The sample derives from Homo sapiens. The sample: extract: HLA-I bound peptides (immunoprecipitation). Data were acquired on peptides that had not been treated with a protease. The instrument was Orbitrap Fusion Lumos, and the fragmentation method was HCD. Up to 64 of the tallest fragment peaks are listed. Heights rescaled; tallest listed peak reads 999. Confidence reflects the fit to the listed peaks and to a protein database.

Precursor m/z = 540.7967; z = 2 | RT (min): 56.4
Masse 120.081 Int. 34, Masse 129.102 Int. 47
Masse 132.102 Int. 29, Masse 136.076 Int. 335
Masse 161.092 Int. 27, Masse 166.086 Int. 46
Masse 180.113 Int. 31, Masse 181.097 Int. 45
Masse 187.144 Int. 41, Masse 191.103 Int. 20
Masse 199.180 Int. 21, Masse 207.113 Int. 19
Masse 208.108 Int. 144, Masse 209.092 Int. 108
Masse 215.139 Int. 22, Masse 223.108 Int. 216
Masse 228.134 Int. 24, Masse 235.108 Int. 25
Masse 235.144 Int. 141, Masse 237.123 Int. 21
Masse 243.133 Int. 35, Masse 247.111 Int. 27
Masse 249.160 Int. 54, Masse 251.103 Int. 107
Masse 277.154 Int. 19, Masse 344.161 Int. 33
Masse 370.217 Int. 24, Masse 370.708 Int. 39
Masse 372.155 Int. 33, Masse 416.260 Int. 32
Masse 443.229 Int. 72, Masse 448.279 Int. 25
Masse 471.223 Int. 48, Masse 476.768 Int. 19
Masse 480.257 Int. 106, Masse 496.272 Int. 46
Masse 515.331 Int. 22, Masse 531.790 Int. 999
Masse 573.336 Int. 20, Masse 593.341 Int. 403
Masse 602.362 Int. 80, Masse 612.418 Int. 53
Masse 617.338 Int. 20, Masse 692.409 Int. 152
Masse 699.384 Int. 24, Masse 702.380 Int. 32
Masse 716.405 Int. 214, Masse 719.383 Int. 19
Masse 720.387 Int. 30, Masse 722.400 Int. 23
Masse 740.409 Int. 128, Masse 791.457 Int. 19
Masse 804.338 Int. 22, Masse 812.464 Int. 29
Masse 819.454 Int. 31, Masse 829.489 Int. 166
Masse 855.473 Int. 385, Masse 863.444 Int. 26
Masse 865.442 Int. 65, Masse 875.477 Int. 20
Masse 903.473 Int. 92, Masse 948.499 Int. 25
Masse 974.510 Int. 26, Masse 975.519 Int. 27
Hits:
- QPYVLRYAA (high)
Precursor error: +2.3 ppm | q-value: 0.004 | From protein: Interferon-induced protein with tetratricopeptide repeats 5 (IFIT5, Q13325) | Residues: 248-256 | Protein's organism: Homo sapiens | Neutral mass: 1079.579 Da
Peak assignments:
136.076,imm Y
161.092,y2
207.113,int(YA-CO)
208.108,b2-H2O
209.092,b2-NH3
235.108,int(YA)
370.217,b6-H2O++
370.708,b6-NH3++
372.155,b3-NH3
471.223,b4-NH3
476.768,y8++
480.257,y4
496.272,b8++
531.790,precursor-H2O++
593.341,y5
692.409,y6
740.409,b6-NH3
855.473,y7
903.473,b7-NH3
974.510,b8-NH3
975.519,b8-NH3 iso1